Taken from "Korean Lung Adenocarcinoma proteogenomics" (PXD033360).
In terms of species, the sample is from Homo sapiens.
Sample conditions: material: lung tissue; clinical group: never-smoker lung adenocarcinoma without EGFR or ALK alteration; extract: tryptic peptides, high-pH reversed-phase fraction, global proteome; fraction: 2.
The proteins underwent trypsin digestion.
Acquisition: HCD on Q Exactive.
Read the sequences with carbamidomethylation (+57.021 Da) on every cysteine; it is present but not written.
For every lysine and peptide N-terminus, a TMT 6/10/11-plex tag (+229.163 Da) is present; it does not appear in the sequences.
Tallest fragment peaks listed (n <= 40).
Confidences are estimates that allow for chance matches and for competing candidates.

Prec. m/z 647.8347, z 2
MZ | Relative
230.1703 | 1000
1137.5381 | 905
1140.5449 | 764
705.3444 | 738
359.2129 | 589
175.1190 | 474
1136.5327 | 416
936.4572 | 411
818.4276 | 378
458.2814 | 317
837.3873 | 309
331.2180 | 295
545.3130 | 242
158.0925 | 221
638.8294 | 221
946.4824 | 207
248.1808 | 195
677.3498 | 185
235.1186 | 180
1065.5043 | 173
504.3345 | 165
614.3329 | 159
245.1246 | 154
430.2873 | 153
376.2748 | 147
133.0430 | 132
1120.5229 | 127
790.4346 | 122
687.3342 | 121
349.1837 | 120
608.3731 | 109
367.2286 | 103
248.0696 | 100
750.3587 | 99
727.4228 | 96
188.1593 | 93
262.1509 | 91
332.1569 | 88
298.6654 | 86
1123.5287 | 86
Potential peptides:
#1 EVSCLQSSR - near certain
Modifications: only the fixed ones; Mass error: -0.1 ppm; Backbone bonds with an ion: 8 of 8; Source protein: 2-5A-dependent ribonuclease (RNASEL, Q05823); Order taken from the database: none
Ion assignments: 133.0430 -> imm(C(cam)); 158.0925 -> y1-NH3; 175.1190 -> y1; 230.1703 -> whole tag; 245.1246 -> y2-NH3; 248.0696 -> SC internal; 262.1509 -> y2; 331.2180 -> a1; 332.1569 -> y3-NH3; 349.1837 -> y3; 359.2129 -> b1; 430.2873 -> a2; 458.2814 -> b2; 545.3130 -> b3; 638.8294 -> parent-H2O^2+; 677.3498 -> a4; 687.3342 -> b4-H2O; 705.3444 -> b4; 750.3587 -> y6; 790.4346 -> a5; 818.4276 -> b5; 837.3873 -> y7; 936.4572 -> y8; 946.4824 -> b6